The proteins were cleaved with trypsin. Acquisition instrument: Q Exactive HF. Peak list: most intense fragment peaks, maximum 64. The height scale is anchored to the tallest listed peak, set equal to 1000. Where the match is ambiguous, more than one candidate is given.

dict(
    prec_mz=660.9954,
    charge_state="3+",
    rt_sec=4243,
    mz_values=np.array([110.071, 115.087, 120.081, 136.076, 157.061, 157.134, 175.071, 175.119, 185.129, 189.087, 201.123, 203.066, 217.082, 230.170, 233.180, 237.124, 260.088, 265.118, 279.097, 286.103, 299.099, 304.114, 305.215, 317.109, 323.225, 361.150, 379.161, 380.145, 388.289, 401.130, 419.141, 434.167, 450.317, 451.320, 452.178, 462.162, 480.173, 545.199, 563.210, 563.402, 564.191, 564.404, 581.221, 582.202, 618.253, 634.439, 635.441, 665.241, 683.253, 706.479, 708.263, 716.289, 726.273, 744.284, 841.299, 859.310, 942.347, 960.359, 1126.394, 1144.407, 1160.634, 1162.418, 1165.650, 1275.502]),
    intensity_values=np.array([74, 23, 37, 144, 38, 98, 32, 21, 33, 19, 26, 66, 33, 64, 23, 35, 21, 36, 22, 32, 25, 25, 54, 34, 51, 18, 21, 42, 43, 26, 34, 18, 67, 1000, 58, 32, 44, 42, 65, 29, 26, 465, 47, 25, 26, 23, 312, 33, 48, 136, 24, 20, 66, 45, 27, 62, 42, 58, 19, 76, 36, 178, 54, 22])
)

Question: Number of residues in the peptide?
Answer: Peptide length = 16 residues.

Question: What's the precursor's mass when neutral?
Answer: 1979.964 Da, which is the difference m/z − 1.00728 multiplied by 3.

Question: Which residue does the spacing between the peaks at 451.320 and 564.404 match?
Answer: The observed gap, 113.084, agrees with the residue mass of leucine or isoleucine (L/I), 113.084.

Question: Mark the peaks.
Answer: y1 (451.32), y2 (564.40), y3 (635.44), y4 (706.48), b2 (203.07), b3 (260.09), b4 (317.11), b5 (480.17), b6 (581.22), b7 (744.28), b8 (859.31), b9 (960.36), b11 (1162.42), b12 (1275.50), b4-H2O (299.10), b5-H2O (462.16), b6-H2O (563.21), b7-H2O (726.27), b8-H2O (841.30), b9-H2O (942.35), b11-H2O (1144.41), a2 (175.07), a5 (452.18), a7 (716.29), int LA-CO (157.13), int LA (185.13), int TS (189.09), int DT (217.08), int YT-CO (237.12), int YT (265.12), int YD (279.10), int DTS-H2O (286.10), int DTS (304.11), int GGYT (379.16), int TYD (380.15), int DTSD (419.14), immonium Y (136.08), whole tag (305.22)

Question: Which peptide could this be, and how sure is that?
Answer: SDGGYTYDTSDLAAIK[TMTpro] (prob. 0.99)

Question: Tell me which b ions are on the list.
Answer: b2, b3, b4, b5, b6, b7, b8, b9, b11 and b12.

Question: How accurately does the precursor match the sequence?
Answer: Calculation gives m/z 660.9956, hence an error of -0.2 ppm.